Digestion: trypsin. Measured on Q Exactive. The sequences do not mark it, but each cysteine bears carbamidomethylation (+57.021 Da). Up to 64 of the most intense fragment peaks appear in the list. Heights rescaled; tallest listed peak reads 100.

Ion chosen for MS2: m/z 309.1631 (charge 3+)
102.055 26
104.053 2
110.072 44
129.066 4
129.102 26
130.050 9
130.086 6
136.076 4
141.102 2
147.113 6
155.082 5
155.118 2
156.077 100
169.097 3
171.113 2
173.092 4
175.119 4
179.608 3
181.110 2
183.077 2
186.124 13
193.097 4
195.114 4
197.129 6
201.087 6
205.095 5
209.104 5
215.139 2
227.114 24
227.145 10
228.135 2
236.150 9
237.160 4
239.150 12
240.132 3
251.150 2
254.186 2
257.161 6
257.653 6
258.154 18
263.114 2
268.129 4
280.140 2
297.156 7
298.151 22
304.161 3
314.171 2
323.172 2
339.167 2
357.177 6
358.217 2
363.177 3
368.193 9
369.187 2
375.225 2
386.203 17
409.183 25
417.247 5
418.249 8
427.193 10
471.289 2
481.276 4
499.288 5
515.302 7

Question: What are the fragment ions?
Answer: 102.06 -> Imm-E, 110.07 -> Imm-H, 156.08 -> y1, 169.10 -> b2-NH3, 173.09 -> AE-CO internal, 183.08 -> AE-H2O internal, 186.12 -> b2, 201.09 -> AE internal, 205.10 -> y4-H2O^2, 209.10 -> y2-H2O, 227.11 -> y2, 239.15 -> b3-H2O, 240.13 -> b3-NH3, 257.16 -> b3, 280.14 -> y3-H2O, 298.15 -> y3, 314.17 -> AEL internal, 368.19 -> b4-H2O, 386.20 -> b4, 409.18 -> y4-H2O, 427.19 -> y4, 481.28 -> b5-H2O, 499.29 -> b5

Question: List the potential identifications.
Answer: GKAELEAAH, 99%

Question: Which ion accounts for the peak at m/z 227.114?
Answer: The signal at m/z 227.114 is annotated y2: the last 2 residues (AH), charge 1+.

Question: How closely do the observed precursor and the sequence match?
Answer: By calculation the m/z is 309.1628, which means an error of +1.1 ppm.

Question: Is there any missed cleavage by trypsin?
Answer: n = 1; after K2.

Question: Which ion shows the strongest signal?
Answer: You are looking at y1 at m/z 156.077, which corresponds to the last residue (H), charge 1+.